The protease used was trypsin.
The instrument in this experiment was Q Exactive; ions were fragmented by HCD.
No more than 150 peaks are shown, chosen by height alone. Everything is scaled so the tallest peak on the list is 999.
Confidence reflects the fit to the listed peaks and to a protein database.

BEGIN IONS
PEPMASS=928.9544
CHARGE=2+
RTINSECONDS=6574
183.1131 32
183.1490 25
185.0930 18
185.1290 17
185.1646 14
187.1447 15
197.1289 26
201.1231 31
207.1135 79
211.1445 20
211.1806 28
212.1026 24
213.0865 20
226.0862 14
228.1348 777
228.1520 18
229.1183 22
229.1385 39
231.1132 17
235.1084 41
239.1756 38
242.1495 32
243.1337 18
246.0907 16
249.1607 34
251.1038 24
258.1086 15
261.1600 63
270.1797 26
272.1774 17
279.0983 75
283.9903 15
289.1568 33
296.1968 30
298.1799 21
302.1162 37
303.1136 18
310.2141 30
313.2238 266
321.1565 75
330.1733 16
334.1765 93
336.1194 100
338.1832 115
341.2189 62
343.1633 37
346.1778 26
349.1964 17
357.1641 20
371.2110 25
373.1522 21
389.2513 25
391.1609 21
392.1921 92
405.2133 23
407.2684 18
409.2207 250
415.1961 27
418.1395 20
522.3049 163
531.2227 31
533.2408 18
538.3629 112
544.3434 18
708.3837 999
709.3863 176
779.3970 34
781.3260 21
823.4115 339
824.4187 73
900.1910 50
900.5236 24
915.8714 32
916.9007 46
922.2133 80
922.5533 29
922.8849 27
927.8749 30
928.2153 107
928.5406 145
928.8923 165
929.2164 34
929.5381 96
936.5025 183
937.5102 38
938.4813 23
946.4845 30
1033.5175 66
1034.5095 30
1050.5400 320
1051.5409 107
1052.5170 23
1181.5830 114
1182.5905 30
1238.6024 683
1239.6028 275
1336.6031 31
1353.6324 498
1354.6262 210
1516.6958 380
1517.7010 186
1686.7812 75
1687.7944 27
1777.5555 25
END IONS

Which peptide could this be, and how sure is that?
AVGLYDGMNLDWLAYR, confident, 99%

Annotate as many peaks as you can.
185.13	int. LA
201.12	int. LD-CO
207.11	int. AY-CO
228.13	b3
229.12	int. LD
229.14	b3 M+1
235.11	int. AY
246.09	int. MN
251.10	int. YD-CO
270.18	int. VGL
279.10	int. YD
302.12	int. DW
303.11	int. GMN
313.22	a4
321.16	y2-NH3
334.18	int. GLY
336.12	int. YDG
338.18	y2
341.22	b4
343.16	int. NLD
371.21	int. WLA
392.19	y3-NH3
409.22	y3
415.20	int. LDW
418.14	int. DGMN
522.30	y4
708.38	y5
709.39	y5 M+1
823.41	y6
824.42	y6 M+1
936.50	y7
937.51	y7 M+1
1033.52	y8-NH3
1050.54	y8
1051.54	y8 M+1
1181.58	y9
1182.59	y9 M+1
1238.60	y10
1239.60	y10 M+1
1336.60	y11-NH3
1353.63	y11
1354.63	y11 M+1
1516.70	y12
1517.70	y12 M+1

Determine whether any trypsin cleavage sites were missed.
Missed cleavages: none.

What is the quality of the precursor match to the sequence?
That is an error of +0.8 ppm, since the calculated m/z is 928.9536.

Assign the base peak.
The ion observed at m/z 708.3837 is y5. It represents the last 5 residues (WLAYR), charge 1+.

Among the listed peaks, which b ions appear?
b3 and b4.